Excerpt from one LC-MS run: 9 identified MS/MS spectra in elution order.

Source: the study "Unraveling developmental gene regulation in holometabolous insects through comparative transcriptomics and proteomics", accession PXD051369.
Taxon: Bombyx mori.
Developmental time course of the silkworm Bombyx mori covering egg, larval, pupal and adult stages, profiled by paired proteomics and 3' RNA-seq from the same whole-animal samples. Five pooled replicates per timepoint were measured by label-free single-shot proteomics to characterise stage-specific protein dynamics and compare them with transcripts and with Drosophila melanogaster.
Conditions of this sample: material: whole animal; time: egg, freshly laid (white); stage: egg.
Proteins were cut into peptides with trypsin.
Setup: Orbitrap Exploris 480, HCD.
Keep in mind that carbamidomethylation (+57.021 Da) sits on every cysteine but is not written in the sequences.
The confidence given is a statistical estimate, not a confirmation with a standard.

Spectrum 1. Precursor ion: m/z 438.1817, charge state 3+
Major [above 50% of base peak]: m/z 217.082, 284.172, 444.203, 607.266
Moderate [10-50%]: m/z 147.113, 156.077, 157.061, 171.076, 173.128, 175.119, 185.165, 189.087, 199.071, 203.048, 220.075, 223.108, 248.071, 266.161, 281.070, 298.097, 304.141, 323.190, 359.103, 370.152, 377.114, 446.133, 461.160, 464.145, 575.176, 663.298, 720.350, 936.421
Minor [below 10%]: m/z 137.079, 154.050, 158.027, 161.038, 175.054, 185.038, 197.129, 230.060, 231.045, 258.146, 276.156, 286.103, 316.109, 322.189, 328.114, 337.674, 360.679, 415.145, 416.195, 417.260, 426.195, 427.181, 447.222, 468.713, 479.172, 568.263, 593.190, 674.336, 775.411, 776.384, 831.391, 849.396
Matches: {"CSESEIYCHK": 0.99}
Explained peaks: y1 at 147.113 | int SE-CO at 189.087 | int SE-H2O at 199.071 | int SE at 217.082 | a2 at 220.075 | b2-H2O at 230.060 | b2 at 248.071 | y2-H2O at 266.161 | y2 at 284.172 | int CH at 298.097 | y4++ at 304.141 | b3-H2O at 359.103 | y5++ at 360.679 | b3 at 377.114 | y6-H2O++ at 416.195 | y3-H2O at 426.195 | y3-NH3 at 427.181 | y3 at 444.203 | b4-H2O at 446.133 | int YCH at 461.160 | b4 at 464.145 | y7++ at 468.713 | b5-H2O at 575.176 | b5 at 593.190 | y4 at 607.266 | y5 at 720.350 | y6-H2O at 831.391 | y6 at 849.396 | y7 at 936.421

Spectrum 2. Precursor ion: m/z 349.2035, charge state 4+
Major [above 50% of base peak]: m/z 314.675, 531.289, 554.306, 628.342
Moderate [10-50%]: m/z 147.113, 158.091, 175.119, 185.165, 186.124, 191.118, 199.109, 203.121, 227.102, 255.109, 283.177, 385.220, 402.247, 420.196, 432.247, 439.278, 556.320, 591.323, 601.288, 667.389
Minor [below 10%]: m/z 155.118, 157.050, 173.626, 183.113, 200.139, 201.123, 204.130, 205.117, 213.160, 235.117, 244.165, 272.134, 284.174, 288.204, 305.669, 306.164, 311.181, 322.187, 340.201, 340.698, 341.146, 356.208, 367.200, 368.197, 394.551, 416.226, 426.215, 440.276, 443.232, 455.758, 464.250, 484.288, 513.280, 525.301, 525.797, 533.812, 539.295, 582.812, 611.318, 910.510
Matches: {"VLDRPGKPENLR": 0.99}
Explained peaks: y1-NH3 at 158.091 | y1 at 175.119 | a2 at 185.165 | int GK at 186.124 | int PE-CO at 199.109 | b2 at 213.160 | int PE at 227.102 | int DR at 272.134 | int PGK at 283.177 | y2 at 288.204 | y5-H2O++ at 305.669 | y5-NH3++ at 306.164 | int RPG at 311.181 | y5++ at 314.675 | int PEN at 341.146 | y9+++ at 356.208 | y3-NH3 at 385.220 | y10+++ at 394.551 | y3 at 402.247 | y11+++ at 432.247 | int RPGK at 439.278 | y8++ at 455.758 | b4 at 484.288 | y4-H2O at 513.280 | y9-NH3++ at 525.301 | y4 at 531.289 | y9++ at 533.812 | y10-NH3++ at 582.812 | y10++ at 591.323 | y5-NH3 at 611.318 | y5 at 628.342 | y8 at 910.510

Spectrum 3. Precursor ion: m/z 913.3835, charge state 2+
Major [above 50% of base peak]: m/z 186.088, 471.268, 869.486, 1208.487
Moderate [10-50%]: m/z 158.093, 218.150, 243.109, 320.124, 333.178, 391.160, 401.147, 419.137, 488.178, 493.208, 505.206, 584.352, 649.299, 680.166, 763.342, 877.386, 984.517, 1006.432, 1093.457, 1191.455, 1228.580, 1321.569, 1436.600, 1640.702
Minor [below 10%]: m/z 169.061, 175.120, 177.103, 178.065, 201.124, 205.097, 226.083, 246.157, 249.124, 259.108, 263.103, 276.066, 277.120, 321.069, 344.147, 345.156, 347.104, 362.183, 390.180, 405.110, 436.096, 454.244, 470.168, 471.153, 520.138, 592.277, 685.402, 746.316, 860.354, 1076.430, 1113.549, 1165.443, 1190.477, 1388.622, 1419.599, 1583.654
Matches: {"NAGFDIDSENNGVCDAK": 0.99}
Explained peaks: a2 at 158.093 | b2-NH3 at 169.061 | int GF-CO at 177.103 | b2 at 186.088 | y2-NH3 at 201.124 | int GF at 205.097 | y2 at 218.150 | b3-NH3 at 226.083 | b3 at 243.109 | int FD at 263.103 | int CD at 276.066 | int GFD at 320.124 | y3 at 333.178 | int DID at 344.147 | int CDA at 347.104 | a4 at 362.183 | b4 at 390.180 | int AGFD at 391.160 | b5-NH3 at 488.178 | y4 at 493.208 | b5 at 505.206 | y5 at 592.277 | y6 at 649.299 | y7-NH3 at 746.316 | y7 at 763.342 | y8-NH3 at 860.354 | y8 at 877.386 | y9 at 1006.432 | y10-NH3 at 1076.430 | y10 at 1093.457 | y11-H2O at 1190.477 | y11-NH3 at 1191.455 | y11 at 1208.487 | y12 at 1321.569 | y13 at 1436.600 | y14 at 1583.654 | y15 at 1640.702

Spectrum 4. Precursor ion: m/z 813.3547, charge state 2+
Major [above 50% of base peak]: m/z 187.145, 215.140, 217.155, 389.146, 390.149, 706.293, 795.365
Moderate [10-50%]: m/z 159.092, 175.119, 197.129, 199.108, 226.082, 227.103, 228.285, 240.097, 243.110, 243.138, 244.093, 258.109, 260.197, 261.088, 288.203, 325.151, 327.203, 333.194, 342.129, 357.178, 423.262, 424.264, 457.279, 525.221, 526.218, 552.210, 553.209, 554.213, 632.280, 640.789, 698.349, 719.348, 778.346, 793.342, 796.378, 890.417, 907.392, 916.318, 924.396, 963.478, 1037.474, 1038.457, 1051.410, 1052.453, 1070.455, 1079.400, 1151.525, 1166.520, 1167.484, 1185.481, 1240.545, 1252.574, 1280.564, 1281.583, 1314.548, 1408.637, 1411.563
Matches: {"TLPEDYNCHYWK": 0.99}
Explained peaks: W immonium at 159.092 | a2 at 187.145 | b2-H2O at 197.129 | b2 at 215.140 | y2 at 333.194 | int PED at 342.129 | y10++ at 706.293 | y5 at 793.342 | y6 at 907.392 | y7 at 1070.455 | y8 at 1185.481

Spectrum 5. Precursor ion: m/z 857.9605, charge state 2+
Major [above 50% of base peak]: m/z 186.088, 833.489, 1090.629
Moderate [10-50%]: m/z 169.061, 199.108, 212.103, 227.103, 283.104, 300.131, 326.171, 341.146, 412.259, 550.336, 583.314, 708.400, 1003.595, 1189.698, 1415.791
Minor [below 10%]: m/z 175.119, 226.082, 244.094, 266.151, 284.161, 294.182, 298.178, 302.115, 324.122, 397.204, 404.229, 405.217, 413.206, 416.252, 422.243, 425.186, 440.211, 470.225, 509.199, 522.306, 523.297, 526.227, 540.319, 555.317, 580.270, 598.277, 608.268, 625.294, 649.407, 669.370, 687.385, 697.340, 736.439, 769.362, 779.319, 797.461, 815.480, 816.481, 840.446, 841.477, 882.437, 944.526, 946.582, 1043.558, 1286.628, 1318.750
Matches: {"GQNPEVSGIPSVKQFK": 0.99}
Explained peaks: b2-NH3 at 169.061 | b2 at 186.088 | int PE-CO at 199.108 | int NP at 212.103 | int PE at 227.103 | int PSV-H2O at 266.151 | b3-NH3 at 283.104 | int PSV at 284.161 | y2 at 294.182 | int IPS at 298.178 | b3 at 300.131 | int PEV at 326.171 | int NPE at 341.146 | y3-H2O at 404.229 | y3-NH3 at 405.217 | int PSVK at 412.259 | int PEVS at 413.206 | y3 at 422.243 | int PEVSG at 470.225 | b5-NH3 at 509.199 | b5 at 526.227 | int PSVKQ at 540.319 | y4 at 550.336 | int PEVSGI at 583.314 | b6-NH3 at 608.268 | b6 at 625.294 | y5 at 649.407 | int PSVKQF at 687.385 | y13++ at 708.400 | y6 at 736.439 | y7-H2O at 815.480 | y7-H2O 13C at 816.481 | y7 at 833.489 | b9 at 882.437 | y8 at 946.582 | y9 at 1003.595 | y10 at 1090.629 | y11 at 1189.698 | y12 at 1318.750 | y13 at 1415.791

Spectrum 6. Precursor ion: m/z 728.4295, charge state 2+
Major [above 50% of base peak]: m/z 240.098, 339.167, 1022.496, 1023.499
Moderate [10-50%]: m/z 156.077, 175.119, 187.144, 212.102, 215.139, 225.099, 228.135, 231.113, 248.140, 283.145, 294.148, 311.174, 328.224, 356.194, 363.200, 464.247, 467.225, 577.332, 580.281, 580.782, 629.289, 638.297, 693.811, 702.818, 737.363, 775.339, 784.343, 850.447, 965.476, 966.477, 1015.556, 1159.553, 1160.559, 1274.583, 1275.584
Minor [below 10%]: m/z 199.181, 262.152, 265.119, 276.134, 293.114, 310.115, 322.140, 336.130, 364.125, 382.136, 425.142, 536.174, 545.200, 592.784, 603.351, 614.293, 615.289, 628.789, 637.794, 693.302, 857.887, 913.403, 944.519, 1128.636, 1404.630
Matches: {"TILIANNITQINK": 0.90}
Explained peaks: a2 at 187.144 | b2 at 215.139 | b3 at 328.224 | y8-NH3++ at 464.247 | y5 at 603.351 | y8 at 944.519 | y9 at 1015.556 | y10 at 1128.636

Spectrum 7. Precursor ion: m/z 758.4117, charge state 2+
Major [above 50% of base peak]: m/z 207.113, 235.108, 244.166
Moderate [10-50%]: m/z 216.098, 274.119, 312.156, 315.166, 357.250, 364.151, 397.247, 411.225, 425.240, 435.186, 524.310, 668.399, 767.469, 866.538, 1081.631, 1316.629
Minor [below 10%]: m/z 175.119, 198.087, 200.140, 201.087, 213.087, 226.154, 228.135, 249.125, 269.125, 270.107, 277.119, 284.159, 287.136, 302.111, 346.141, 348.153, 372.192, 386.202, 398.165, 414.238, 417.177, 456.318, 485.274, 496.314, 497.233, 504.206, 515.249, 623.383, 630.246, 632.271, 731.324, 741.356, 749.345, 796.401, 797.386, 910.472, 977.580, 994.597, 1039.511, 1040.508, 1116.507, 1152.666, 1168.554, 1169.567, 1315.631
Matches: {"SFEASQVVPDVIPK": 0.90}
Explained peaks: int SQ-H2O at 198.087 | int QV-CO at 200.140 | int EA at 201.087 | a2 at 207.113 | int PD at 213.087 | int SQ at 216.098 | y2-H2O at 226.154 | int QV at 228.135 | b2 at 235.108 | y2 at 244.166 | int FE-CO at 249.125 | int ASQ-H2O at 269.125 | int FE at 277.119 | int ASQ at 287.136 | int VPD at 312.156 | int SQV at 315.166 | b3-H2O at 346.141 | int FEA at 348.153 | y3 at 357.250 | b3 at 364.151 | int ASQV at 386.202 | int VVPD at 411.225 | int SQVV at 414.238 | b4-H2O at 417.177 | int PDVI at 425.240 | b4 at 435.186 | y4 at 456.318 | b5-H2O at 504.206 | b6-H2O at 632.271 | y6 at 668.399 | b7 at 749.345 | y7 at 767.469 | y8 at 866.538 | y9-NH3 at 977.580 | y9 at 994.597 | y10 at 1081.631 | y11 at 1152.666

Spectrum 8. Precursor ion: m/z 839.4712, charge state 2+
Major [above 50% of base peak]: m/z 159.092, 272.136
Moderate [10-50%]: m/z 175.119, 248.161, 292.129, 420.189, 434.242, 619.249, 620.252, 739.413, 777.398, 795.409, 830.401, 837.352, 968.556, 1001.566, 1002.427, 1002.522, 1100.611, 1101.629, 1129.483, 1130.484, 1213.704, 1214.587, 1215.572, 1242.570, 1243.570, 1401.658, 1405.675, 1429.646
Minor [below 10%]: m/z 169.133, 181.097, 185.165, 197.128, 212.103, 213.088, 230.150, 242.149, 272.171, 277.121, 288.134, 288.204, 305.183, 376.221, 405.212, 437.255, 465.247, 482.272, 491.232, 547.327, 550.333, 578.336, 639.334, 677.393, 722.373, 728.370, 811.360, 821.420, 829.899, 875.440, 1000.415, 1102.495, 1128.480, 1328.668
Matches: {"GPGGPVLVYVPPGAELR": 0.90}
Explained peaks: y1 at 175.119 | b3 at 212.103 | y2 at 288.204 | a6 at 437.255 | b6 at 465.247 | a7 at 550.333 | b7 at 578.336 | b8 at 677.393 | y7 at 739.413 | y10 at 1100.611 | y11 at 1213.704

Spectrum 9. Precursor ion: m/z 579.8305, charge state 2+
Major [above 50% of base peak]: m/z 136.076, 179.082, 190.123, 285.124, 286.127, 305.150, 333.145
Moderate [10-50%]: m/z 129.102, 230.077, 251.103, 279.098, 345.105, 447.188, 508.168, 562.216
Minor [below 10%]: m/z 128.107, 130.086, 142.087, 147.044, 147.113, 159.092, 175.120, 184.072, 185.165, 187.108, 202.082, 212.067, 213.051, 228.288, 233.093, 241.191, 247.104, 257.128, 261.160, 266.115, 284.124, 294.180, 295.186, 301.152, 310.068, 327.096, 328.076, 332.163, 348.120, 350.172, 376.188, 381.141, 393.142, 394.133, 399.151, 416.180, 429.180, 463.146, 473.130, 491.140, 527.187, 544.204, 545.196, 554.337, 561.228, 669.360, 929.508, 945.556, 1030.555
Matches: {"KTFIDFFIK": 0.90}
Explained peaks: y1-H2O at 129.102 | y1-NH3 at 130.086 | y1 at 147.113 | y4 at 554.337 | y5 at 669.360 | y7 at 929.508 | y8 at 1030.555